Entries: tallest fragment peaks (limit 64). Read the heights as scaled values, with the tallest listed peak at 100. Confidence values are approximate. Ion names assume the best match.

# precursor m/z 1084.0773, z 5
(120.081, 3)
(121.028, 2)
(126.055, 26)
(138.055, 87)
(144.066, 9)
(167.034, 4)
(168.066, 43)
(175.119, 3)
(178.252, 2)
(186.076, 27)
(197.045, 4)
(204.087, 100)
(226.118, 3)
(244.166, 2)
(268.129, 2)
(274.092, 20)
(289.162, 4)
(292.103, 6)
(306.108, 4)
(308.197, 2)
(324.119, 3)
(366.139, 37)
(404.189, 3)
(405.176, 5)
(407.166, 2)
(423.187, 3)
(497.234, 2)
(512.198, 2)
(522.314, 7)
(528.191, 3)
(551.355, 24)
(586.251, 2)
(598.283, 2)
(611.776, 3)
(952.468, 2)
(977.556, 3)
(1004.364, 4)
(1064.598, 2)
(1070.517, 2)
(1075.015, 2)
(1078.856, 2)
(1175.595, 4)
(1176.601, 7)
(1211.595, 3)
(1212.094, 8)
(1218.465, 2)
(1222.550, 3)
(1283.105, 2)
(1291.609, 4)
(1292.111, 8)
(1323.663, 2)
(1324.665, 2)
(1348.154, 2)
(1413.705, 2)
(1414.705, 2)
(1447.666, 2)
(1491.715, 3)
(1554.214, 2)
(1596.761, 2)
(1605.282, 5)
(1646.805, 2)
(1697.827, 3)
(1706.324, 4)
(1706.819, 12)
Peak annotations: none
Peptide matches: unidentified

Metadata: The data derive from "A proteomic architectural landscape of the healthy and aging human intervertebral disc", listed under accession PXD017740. The origin of the sample is Homo sapiens. Digested with trypsin. How were the spectra acquired? On Orbitrap Fusion Lumos, using HCD.